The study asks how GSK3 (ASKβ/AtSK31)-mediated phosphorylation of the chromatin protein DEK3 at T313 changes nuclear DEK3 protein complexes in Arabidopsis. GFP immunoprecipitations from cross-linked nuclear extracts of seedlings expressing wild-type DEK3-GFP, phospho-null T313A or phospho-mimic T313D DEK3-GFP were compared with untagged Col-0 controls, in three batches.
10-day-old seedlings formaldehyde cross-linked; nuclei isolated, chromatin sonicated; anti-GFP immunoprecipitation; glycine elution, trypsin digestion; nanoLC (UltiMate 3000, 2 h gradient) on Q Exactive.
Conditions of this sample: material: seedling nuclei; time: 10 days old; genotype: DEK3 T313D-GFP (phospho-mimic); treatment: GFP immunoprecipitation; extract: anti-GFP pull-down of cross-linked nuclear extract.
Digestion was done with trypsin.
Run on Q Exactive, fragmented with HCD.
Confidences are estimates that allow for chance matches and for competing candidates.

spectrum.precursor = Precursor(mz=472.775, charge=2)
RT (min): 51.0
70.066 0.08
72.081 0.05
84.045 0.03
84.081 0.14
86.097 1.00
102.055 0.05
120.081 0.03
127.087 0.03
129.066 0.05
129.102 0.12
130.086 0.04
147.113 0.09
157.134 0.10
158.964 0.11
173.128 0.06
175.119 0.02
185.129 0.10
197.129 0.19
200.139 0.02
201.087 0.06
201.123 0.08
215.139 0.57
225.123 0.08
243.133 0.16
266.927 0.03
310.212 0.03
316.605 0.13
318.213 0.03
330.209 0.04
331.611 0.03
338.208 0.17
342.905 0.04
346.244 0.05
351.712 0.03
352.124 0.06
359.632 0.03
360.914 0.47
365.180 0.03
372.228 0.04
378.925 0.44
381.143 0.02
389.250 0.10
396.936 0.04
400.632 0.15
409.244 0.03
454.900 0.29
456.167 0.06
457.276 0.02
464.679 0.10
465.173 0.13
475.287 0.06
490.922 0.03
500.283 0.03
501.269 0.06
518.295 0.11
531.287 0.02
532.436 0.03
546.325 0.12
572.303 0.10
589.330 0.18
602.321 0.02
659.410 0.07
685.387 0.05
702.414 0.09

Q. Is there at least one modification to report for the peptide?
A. Yes. Reportable: carbamylation on K7.

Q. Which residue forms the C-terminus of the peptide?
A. Lysine [K].

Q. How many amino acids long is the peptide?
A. Residues: 8.

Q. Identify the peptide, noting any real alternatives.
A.
1. EILAEAK(carb)K, 90%

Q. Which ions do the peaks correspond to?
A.
84.045 → Imm-E-H2O
84.081 → Imm-K-NH3
86.097 → Imm-L/I
102.055 → a1
129.102 → y1-H2O
130.086 → y1-NH3
147.113 → y1
157.134 → LA-CO internal
185.129 → LA internal
201.087 → AE internal
215.139 → a2
225.123 → b2-H2O
243.133 → b2
318.213 → y2
338.208 → b3-H2O
351.712 → y6^2
372.228 → y3-NH3
389.250 → y3
409.244 → b4-H2O
500.283 → y4-H2O
501.269 → y4-NH3
518.295 → y4
572.303 → y5-NH3
589.330 → y5
685.387 → y6-NH3
702.414 → y6